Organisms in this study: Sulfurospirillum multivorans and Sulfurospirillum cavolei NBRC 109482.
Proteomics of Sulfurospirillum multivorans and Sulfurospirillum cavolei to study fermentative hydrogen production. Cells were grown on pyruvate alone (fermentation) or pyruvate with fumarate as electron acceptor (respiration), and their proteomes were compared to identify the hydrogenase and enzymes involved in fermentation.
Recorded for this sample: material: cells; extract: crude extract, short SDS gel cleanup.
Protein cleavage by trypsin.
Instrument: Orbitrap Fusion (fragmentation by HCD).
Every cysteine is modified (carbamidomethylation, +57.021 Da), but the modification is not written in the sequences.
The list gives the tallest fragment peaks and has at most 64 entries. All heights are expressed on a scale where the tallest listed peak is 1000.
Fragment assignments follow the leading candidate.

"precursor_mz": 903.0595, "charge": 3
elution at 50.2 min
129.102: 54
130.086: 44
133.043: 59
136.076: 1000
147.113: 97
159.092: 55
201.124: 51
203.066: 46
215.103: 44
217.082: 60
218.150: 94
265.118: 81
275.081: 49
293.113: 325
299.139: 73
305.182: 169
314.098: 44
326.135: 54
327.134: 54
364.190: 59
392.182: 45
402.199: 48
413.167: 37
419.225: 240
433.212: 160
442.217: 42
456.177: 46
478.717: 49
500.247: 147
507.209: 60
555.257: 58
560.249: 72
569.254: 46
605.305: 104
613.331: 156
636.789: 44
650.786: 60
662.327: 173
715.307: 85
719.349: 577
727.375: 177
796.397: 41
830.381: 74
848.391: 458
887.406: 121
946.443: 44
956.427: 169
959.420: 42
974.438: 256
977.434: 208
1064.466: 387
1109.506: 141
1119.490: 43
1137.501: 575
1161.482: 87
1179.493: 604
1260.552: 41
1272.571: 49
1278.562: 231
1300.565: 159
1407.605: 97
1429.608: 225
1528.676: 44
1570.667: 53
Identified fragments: [(129.102, "y1-H2O"), (130.086, "y1-NH3"), (133.043, "Imm-C(cam)"), (136.076, "Imm-Y"), (147.113, "y1"), (159.092, "Imm-W"), (201.124, "y2-NH3"), (203.066, "internal-DS"), (215.103, "internal-VD"), (217.082, "internal-SE"), (218.150, "y2"), (265.118, "internal-YE-CO"), (275.081, "internal-NC"), (293.113, "internal-YE"), (299.139, "internal-YY-CO"), (305.182, "y3"), (327.134, "internal-YY"), (364.190, "b6++"), (392.182, "internal-YEV"), (402.199, "y4-NH3"), (419.225, "y4"), (456.177, "internal-YYE"), (478.717, "b8-H2O++"), (500.247, "b4"), (507.209, "internal-YEVD"), (560.249, "b9-H2O++"), (569.254, "b9++"), (605.305, "y5"), (613.331, "b5"), (650.786, "b10++"), (662.327, "y6"), (715.307, "b11++"), (719.349, "y7"), (727.375, "b6"), (830.381, "y8-H2O"), (848.391, "y8"), (887.406, "b7"), (946.443, "a8"), (956.427, "b8-H2O"), (959.420, "y9-H2O"), (974.438, "b8"), (977.434, "y9"), (1064.466, "y10"), (1109.506, "a9"), (1119.490, "b9-H2O"), (1137.501, "b9"), (1161.482, "y11-H2O"), (1179.493, "y11"), (1260.552, "y12-H2O"), (1272.571, "a10"), (1278.562, "y12"), (1300.565, "b10"), (1407.605, "y13"), (1429.608, "b11"), (1528.676, "b12"), (1570.667, "y14")]
Candidate sequences:
1) IRDDINCSYYEVDSEEGGWNSAK (99%)
Mods: only the fixed ones
Formula: C114H167N31O44S
Theoretical neutral mass: 2706.1504 Da
Explained intensity: 95%
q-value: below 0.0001
Organism: Sulfurospirillum multivorans
Order taken from the database: I1-D4